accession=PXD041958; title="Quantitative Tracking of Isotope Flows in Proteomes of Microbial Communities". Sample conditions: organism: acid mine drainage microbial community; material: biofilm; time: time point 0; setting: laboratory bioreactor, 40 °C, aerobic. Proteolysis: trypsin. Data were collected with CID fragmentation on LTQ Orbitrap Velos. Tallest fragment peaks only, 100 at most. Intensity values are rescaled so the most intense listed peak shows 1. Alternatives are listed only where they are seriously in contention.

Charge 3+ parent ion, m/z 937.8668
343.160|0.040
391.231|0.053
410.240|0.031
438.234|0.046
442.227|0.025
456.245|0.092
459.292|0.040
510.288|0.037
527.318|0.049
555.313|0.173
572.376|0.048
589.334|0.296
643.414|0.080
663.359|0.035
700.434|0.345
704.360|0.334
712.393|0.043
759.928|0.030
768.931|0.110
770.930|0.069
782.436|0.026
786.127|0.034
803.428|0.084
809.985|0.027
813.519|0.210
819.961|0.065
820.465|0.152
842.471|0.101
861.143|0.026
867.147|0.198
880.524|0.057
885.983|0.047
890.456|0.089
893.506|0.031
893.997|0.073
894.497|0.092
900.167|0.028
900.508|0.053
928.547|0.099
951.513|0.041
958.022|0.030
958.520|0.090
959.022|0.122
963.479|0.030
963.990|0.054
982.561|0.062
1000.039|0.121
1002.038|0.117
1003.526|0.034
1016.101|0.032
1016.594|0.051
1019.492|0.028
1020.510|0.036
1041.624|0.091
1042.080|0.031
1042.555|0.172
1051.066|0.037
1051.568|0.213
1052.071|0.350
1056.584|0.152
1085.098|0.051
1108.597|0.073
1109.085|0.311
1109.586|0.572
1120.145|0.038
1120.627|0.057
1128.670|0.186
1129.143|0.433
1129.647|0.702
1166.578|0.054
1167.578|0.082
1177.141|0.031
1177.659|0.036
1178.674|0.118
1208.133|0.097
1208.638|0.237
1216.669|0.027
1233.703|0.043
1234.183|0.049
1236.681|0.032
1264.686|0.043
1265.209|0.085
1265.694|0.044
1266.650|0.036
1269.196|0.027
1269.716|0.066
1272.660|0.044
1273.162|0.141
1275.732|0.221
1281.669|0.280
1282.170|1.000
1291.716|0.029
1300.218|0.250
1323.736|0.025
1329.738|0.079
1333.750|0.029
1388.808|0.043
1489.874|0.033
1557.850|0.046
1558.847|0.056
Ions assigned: 343.16 internal VAGD, 438.23 b5-18, 456.25 b5, 459.29 y5, 527.32 a6, 555.31 b6, 572.38 y6, 643.41 y7, 700.43 y8, 712.39 b14^2, 759.93 b15-18^2, 768.93 b15^2, 813.52 y9, 842.47 b16^2, 867.15 y26^3, 885.98 b17^2, 900.17 y27^3, 900.51 y27^3+i, 928.55 y10, 951.51 b10, 1000.04 b19^2, 1016.10 y20^2, 1016.59 y20^2+i, 1041.62 y11, 1056.58 b20^2, 1085.10 b21^2, 1120.15 y22-18^2, 1128.67 y12, 1129.14 y22^2, 1129.65 y22^2+i, 1177.14 b23^2, 1178.67 y23^2, 1233.70 b24^2, 1264.69 y25^2, 1275.73 y13, 1291.72 y26-17^2, 1300.22 y26^2, 1388.81 y14, 1489.87 y15
Candidate: IVAGDVPEGLKDKTIFSLDLGALLAGAK [firm]
Mods: none
Chemical formula: C128H215N31O39
Monoisotopic mass: 2810.5793 Da
Mass error: -0.3 ppm
Precursor neutral mass: 2810.579 Da
Order not fixed by the main ion series: G4-D5, P7-E8, G9-L10, K11-K13, A25-K28